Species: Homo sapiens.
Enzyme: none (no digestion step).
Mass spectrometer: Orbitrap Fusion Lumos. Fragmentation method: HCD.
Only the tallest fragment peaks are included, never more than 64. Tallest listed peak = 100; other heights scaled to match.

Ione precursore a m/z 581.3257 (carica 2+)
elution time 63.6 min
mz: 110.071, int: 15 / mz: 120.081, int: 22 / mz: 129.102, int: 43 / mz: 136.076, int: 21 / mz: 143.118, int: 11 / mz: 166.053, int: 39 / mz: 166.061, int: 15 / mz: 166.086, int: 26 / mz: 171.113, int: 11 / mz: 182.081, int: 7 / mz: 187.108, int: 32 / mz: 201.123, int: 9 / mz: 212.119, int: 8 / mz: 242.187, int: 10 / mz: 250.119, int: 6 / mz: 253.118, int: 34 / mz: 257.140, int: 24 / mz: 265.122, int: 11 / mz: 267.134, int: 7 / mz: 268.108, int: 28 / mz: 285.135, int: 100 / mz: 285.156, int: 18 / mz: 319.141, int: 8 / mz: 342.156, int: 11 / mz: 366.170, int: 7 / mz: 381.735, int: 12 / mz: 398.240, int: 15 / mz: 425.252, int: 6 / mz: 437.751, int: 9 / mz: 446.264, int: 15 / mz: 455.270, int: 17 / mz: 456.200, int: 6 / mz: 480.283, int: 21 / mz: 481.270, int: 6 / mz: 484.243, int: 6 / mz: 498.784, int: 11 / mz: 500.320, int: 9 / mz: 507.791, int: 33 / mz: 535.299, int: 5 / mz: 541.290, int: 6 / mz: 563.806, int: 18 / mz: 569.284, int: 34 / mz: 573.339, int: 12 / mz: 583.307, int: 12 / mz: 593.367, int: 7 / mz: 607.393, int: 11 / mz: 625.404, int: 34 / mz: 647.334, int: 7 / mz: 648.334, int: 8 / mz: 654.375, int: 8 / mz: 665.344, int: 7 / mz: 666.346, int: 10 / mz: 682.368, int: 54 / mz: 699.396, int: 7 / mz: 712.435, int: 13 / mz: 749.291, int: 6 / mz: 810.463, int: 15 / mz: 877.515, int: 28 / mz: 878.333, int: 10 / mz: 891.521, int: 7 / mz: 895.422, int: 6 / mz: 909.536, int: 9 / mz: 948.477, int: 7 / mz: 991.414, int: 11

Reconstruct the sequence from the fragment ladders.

The precursor is at m/z 581.3257, its charge is 2+, and its neutral mass is 1160.637 Da.

We read the y series from the C-terminus, starting from water plus a proton (19.018):
y1 166.086: +147.068 = F
y2 253.118: +87.032 = S
y4 480.283: +227.165 = perhaps K + V (order unknown)
y5 593.367: +113.084 = L/I
y 877.515: +284.148 = perhaps Q + R (order unknown)
Difference between MH+ and the last y ion: 284.13 = perhaps F + H (order unknown)

b ions read from the N-terminal end; the starting point is a proton (1.007):
b2 285.135: +284.128 = perhaps F + H (order unknown)
b3 342.156: +57.021 = G
b4 456.200: +114.044 = N
b5 569.284: +113.084 = L/I
b6 682.368: +113.084 = L/I
b7 810.463: +128.095 = K
b8 909.536: +99.073 = V
Final b -> MH+ less water: 234.10 = perhaps A + Y, or F + S, or H + P (order unknown)

Combined: <284.128>GNLLKVSF. These steps give only the mass of each gap. L = Leu or Ile.

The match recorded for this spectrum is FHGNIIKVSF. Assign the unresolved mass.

Gap 284.128 -> FH (284.127)
Whole peptide: calculated 1160.634 Da, measured 1160.637.

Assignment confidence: 0.99
Matched peaks: 110.071 immonium H; 120.081 immonium F; 166.086 y1; 187.108 int VS; 242.187 int IK; 253.118 y2; 257.140 a2; 285.135 b2; 285.156 int GNI; 342.156 b3; 398.240 int GNII; 446.264 b8-H2O²⁺; 455.270 b8²⁺; 456.200 b4; 480.283 y4; 498.784 b9²⁺; 507.791 y9²⁺; 541.290 a5; 569.284 b5; 593.367 y5; 654.375 a6; 665.344 b6-NH3; 682.368 b6; 810.463 b7; 877.515 y8; 891.521 b8-H2O; 909.536 b8